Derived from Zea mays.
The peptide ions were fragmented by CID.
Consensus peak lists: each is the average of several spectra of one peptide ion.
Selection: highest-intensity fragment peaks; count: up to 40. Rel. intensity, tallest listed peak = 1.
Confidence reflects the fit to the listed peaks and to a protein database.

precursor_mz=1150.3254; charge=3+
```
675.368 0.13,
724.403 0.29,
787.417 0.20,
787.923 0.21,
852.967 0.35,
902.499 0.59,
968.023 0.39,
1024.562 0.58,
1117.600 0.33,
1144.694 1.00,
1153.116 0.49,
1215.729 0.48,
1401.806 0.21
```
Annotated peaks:
1144.694 → y10
1215.729 → y11 +A
1401.806 → y12 +W
724.403 → b13²⁺
852.967 → b16²⁺ +SGL
902.499 → b17²⁺ +V
968.023 → b18²⁺ +M
1024.562 → b19²⁺ +L
1117.600 → b20²⁺ +W
1153.116 → b21²⁺ +A
787.417 → b15-H2O²⁺
787.923 → b15-H2O²⁺ iso1
Rank 1: RPMLVASAVLYFVSGLVMLWAPSVYILLLAR
How sure: about even, 60%
Runners-up: something else, about even, 40%